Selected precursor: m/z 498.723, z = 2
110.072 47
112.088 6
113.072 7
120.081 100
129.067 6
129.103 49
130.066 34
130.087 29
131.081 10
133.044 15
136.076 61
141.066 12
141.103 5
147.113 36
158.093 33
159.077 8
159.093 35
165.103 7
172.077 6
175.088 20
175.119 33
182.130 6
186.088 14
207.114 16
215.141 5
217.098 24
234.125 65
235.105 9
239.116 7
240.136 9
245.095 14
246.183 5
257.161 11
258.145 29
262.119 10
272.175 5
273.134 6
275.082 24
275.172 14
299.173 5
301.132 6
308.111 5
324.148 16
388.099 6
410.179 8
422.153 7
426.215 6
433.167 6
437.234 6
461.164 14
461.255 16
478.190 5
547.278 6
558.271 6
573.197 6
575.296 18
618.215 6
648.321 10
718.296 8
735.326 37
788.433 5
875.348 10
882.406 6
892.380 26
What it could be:
* NFC[+57.0215]NWQK (0.99)
Molecular formula: C44H61N13O12S
Calculated monoisotopic mass: 995.4283 Da
Share of listed intensity explained: 48%
Backbone bonds with an ion: 6 of 6
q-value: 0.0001
Protein match: A disintegrin and metalloproteinase with thrombospondin motifs 1 (ADAMTS1, Q9UHI8)
Protein positions: 331-337
Precursor neutral mass: 995.431 Da
Assigned peaks:
ion	m/z
imm F	120.081
y1-H2O	129.103
y1-NH3	130.087
imm C(cam)	133.044
y1	147.113
imm W	159.093
a2	234.125
b2-NH3	245.095
y2-H2O	257.161
y2-NH3	258.145
b2	262.119
y2	275.172
b3	422.153
int. C[+57.0215]NW	461.164
y3	461.255
y4-NH3	558.271
y4	575.296
y5-NH3	718.296
y5	735.326
y6	882.406

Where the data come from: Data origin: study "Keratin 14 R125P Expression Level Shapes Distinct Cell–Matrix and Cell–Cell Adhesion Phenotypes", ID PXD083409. Origin (species): Homo sapiens. Experimental condition: material: integrin adhesion complexes from keratinocytes; time: 72 h culture; extract: DTBP-crosslinked integrin adhesion complex isolation, in-gel trypsin digestion. Protein cleavage by trypsin. Recorded on Q Exactive HF.